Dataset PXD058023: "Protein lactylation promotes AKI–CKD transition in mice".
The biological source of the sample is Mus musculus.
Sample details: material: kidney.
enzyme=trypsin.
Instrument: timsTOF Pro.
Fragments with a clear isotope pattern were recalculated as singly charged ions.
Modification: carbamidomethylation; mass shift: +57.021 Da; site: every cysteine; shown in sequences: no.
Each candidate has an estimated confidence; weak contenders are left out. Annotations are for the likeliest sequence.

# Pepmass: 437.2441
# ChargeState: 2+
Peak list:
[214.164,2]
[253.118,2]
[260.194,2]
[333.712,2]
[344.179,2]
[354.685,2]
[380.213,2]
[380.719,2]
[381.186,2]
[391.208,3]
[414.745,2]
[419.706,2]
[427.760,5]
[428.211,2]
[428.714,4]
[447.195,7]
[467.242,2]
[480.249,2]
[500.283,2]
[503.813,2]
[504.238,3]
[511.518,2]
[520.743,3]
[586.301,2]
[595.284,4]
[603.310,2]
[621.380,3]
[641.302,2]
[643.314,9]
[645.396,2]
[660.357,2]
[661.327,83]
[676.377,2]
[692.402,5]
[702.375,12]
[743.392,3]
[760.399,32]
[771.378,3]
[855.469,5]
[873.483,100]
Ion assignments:
873.483 → prec
661.327 → y5
760.399 → y6
447.195 → y4
692.402 → b6
621.380 → b5
253.118 → y2
Leading candidate: LVK(hib)GHAY - fairly high
Elemental formula: C41H64N10O11; Theoretical neutral mass: 872.4756 Da; Precursor error: -2.2 ppm; Intensity explained: 70%; Bonds covered: 5 of 6; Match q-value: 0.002; Measured neutral mass: 872.474 Da; Termini: one end was not made by the enzyme; Residues the ladder does not order: G4-H5